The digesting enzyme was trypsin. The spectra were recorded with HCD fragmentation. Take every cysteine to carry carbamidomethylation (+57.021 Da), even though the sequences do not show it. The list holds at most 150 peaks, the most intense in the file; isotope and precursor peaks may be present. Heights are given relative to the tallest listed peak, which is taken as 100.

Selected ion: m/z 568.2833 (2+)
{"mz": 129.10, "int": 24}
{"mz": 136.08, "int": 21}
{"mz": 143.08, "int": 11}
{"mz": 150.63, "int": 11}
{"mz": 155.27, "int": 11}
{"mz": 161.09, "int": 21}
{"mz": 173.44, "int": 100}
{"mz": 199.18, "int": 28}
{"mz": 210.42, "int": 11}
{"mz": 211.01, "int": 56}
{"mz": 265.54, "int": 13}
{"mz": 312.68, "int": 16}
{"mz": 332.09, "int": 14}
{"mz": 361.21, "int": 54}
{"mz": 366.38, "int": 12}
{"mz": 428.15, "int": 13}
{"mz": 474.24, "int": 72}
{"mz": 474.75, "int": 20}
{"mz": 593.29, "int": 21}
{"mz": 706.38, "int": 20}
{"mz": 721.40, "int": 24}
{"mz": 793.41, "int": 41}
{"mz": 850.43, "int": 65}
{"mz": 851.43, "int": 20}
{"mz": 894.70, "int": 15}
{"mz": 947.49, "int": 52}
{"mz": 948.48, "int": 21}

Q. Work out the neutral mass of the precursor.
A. 1134.552 Da [(m/z − 1.00728) × 2].

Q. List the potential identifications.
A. STPGSLESTTR
Confidence: 99%
Also possible: n/a

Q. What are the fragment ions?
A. 593.29 (y(5)), 706.38 (y(6)), 793.41 (y(7)), 850.43 (y(8)), 947.49 (y(9)), 474.24 (y(9)++), 161.09 (a(2)), 474.75 (y(9)++ 13C), 851.43 (y(8) 13C)

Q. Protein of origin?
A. Transcription factor SOX-30 (Sox30, Q8CGW4), residues 564 to 574.

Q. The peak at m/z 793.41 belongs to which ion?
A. m/z 793.41 = y(7); the last 7 residues (SLESTTR), charge 1+.

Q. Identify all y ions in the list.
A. y5, y6, y7, y8 and y9.

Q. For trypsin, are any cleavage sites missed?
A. No.